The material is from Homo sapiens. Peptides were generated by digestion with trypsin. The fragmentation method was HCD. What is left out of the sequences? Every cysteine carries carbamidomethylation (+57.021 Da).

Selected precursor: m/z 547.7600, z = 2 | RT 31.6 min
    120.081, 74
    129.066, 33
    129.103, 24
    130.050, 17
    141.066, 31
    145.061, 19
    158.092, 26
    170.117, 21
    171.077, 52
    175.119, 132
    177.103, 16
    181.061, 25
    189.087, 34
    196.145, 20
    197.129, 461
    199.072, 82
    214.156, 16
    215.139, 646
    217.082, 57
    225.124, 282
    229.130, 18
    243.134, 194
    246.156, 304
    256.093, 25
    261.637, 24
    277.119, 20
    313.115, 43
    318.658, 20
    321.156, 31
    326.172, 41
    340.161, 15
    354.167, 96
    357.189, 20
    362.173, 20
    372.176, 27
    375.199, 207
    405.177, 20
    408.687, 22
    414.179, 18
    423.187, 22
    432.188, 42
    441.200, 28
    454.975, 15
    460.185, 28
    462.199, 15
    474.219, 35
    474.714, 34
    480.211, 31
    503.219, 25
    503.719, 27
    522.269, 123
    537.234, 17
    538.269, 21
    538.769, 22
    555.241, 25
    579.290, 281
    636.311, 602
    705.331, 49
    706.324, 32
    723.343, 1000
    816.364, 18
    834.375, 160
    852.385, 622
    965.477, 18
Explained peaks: 175.119 = y1 +R, 246.156 = y2 +A, 375.199 = y3 +E, 522.269 = y4 +F, 579.290 = y5 +G, 636.311 = y6 +G, 318.658 = y6^2+, 723.343 = y7 +S, 362.173 = y7^2+, 852.385 = y8 +E, 965.477 = y9 +L, 243.134 = b2 +Q(deam)L, 372.176 = b3 +E, 158.092 = y1-17, 229.130 = y2-17, 357.189 = y3-18, 705.331 = y7-18, 834.375 = y8-18, 225.124 = b2-18, 354.167 = b3-18, 441.200 = b4-18, 555.241 = b6-18, 215.139 = a2, 145.061 = int SG, 189.087 = int ES-28, 199.072 = int ES-18, 217.082 = int ES, 277.119 = int FE, 405.177 = int GFEA, 120.081 = immonium F
Ranked matches: {"Q(deam)LESGGFEAR": 0.99}
Chemical formula: C46H71N13O18
Monoisotopic mass: 1093.5040 Da
Precursor error: +1.3 ppm
Intensity explained: 80%
Backbone bonds with an ion: 9 of 9
From protein: Exocyst complex component 8 (EXOC8, Q8IYI6)
Location: 16-25
Organism: Homo sapiens
Precursor neutral mass: 1093.505 Da